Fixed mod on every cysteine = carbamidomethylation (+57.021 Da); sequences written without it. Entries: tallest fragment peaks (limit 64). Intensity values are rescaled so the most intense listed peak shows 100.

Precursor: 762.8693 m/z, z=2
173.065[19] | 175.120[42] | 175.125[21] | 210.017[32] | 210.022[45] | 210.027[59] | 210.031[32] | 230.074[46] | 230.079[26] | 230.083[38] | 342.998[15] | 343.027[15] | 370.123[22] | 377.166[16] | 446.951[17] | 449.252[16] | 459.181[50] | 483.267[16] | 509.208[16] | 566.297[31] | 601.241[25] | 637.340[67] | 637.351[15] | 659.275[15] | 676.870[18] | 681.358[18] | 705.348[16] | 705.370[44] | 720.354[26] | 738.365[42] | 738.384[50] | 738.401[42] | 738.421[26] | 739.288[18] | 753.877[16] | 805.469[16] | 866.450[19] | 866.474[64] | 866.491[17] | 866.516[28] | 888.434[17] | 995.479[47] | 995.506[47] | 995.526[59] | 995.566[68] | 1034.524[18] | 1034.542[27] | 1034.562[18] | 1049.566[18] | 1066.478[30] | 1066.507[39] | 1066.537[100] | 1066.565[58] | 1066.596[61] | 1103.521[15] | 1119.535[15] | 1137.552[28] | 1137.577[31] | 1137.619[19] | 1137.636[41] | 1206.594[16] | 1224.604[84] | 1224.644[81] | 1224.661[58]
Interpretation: DGGASAAEKTAYVER
Posterior probability: 99%
Other candidates: none found
Modified residues: none
Formula: C63H101N19O25
Mass error: +1.6 ppm
Intensity explained: 30%
Bonds covered: 11 of 14
Protein: Small ribosomal subunit protein uS5 (rpsE, A0A423V2L3)
Residues: 23-37
Protein's organism: Streptomyces globisporus
Order taken from the database: Y12-E14
Annotation: 175.120 -> y1, 230.079 -> b3, 459.181 -> b6, 566.297 -> y4, 637.340 -> y5, 659.275 -> b8, 705.348 -> y14²⁺, 720.354 -> y6-H2O, 738.384 -> y6, 753.877 -> precursor-H2O²⁺, 866.474 -> y7, 995.506 -> y8, 1066.565 -> y9, 1137.577 -> y10, 1206.594 -> y11-H2O, 1224.604 -> y11

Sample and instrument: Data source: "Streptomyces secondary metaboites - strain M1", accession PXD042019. organism=Streptomyces globisporus. Recorded for this sample: strain: M1 (rhizosphere isolate); material: mycelium (intracellular proteins); time: 3 days; extract: tryptic/Lys-C peptides of TCA-precipitated protein. The digesting enzyme was trypsin. The data come from TripleTOF 5600.